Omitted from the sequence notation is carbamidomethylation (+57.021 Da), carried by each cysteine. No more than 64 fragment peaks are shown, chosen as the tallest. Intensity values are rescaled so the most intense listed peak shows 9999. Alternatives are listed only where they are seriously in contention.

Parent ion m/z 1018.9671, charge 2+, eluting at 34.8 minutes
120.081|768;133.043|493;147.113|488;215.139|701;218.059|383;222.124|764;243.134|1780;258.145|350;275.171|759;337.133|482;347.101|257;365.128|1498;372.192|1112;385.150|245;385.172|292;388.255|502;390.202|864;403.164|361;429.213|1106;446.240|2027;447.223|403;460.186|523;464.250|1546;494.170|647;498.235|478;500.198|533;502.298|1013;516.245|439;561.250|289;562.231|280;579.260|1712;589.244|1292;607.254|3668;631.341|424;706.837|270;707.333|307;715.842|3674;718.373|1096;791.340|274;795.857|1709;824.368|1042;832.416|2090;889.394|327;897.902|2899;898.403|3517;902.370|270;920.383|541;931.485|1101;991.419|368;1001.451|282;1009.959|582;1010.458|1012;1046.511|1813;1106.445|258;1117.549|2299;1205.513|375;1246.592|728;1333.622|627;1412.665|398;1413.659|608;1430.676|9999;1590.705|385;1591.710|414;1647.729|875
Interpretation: ELFGCPSEADVNSENLQK
Certainty: 99%
Chemical formula: C85H133N23O33S
Backbone bonds with an ion: 16 of 17
Neutral mass: 2035.920 Da
Order taken from the database: E1-L2
Marked peaks: 120.081: immonium F, 133.043: immonium C(cam), 147.113: y1, 215.139: a2, 218.059: internal GC, 243.134: b2, 258.145: y2-NH3, 275.171: y2, 365.128: internal FGC, 372.192: b3-H2O, 385.172: internal PSEA, 388.255: y3, 390.202: b3, 429.213: b4-H2O, 447.223: b4, 500.198: internal PSEAD, 502.298: y4, 579.260: a5, 589.244: b5-H2O, 607.254: b5, 631.341: y5, 706.837: y13-H2O++, 707.333: y13-NH3++, 715.842: y13++, 718.373: y6, 791.340: b7, 795.857: y14++, 824.368: y15++, 832.416: y7, 889.394: y16-NH3++, 897.902: y16++, 898.403: y16++ isotope, 902.370: b8-H2O, 920.383: b8, 931.485: y8, 991.419: b9, 1009.959: parent-H2O++, 1010.458: parent-NH3++, 1046.511: y9, 1106.445: b10, 1117.549: y10, 1205.513: b11, 1246.592: y11, 1333.622: y12, 1412.665: y13-H2O, 1413.659: y13-NH3, 1430.676: y13, 1590.705: y14, 1591.710: y14 isotope, 1647.729: y15

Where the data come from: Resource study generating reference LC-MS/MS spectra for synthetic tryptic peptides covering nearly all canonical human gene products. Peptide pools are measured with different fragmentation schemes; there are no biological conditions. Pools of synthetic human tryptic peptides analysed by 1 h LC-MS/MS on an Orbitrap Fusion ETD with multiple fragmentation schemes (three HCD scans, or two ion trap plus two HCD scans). Recorded for this sample: run type: standard. Fragment ions were generated by HCD. The sample consists of synthetic peptides.